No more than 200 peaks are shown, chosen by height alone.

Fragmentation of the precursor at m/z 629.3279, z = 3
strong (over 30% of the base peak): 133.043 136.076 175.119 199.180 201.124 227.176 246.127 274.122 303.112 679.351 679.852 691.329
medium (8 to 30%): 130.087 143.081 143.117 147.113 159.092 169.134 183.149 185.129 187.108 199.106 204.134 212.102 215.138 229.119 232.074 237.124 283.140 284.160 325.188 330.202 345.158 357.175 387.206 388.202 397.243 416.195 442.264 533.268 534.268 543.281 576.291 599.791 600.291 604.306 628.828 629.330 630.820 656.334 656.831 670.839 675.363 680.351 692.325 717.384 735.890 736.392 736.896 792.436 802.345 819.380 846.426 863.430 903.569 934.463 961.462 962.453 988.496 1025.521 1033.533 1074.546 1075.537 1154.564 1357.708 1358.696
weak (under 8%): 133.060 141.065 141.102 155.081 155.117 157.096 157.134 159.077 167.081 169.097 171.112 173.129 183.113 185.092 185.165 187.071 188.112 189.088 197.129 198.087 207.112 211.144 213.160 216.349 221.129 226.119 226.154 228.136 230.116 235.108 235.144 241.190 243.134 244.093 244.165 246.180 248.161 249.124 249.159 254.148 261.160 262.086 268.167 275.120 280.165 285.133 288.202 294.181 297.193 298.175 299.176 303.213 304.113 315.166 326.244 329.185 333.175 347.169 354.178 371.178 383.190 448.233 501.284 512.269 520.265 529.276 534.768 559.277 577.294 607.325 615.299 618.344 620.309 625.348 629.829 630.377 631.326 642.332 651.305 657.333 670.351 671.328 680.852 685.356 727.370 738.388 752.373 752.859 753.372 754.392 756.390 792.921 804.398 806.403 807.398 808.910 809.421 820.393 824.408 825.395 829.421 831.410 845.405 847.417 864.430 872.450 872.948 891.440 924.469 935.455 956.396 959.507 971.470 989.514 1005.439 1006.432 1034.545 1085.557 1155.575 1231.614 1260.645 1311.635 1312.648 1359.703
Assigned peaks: 147.11 y1, 204.13 y2, 333.18 y3, 604.31 y5, 717.38 y6, 846.43 y7, 961.46 y8, 1074.55 y9, 1260.65 y10, 1357.71 y11, 679.35 y11++, 735.89 y12++, 792.44 y13++, 872.45 y14++, 143.08 b2, 303.11 b3, 416.20 b4, 529.28 b5, 130.09 y1-NH3, 187.11 y2-NH3, 315.17 y3-H2O, 670.35 y11-H2O++, 670.84 y11-NH3++, 727.37 y12-NH3++, 863.43 y14-H2O++, 512.27 b9-NH3++, 576.29 b10-H2O++, 275.12 a3, 388.20 a4, 501.28 a5, 629.33 parent+++, 345.16 internal-AC[Carbamidomethyl]L, 387.21 internal-C[Carbamidomethyl]LL, 397.24 internal-LPK[Carboxymethyl], 754.39 internal-PK[Carboxymethyl]LDEL, 133.04 imm C(cam), 188.11 y2-NH3 iso1, 304.11 b3 iso1, 679.85 y11++ iso1, 680.35 y11++ iso2, 680.85 y11++ iso3, 736.39 y12++ iso1, 736.90 y12++ iso2, 872.95 y14++ iso1
Rank 1: AAC[Carbamidomethyl]LLPK[Carboxymethyl]LDELRDEGK (prob. 0.75)
Precursor neutral mass: 1884.962 Da

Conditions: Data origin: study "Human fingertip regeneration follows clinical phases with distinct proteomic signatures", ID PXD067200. Biological source: Homo sapiens. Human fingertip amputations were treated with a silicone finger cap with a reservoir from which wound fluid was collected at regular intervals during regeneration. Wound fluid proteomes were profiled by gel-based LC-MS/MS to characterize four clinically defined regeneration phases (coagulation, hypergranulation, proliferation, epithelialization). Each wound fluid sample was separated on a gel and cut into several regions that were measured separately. Conditions of this sample: material: wound fluid; clinical group: fingertip amputation wound; treatment: silicone finger cap. Cleaved with trypsin. Mass spectrometer: Q Exactive HF.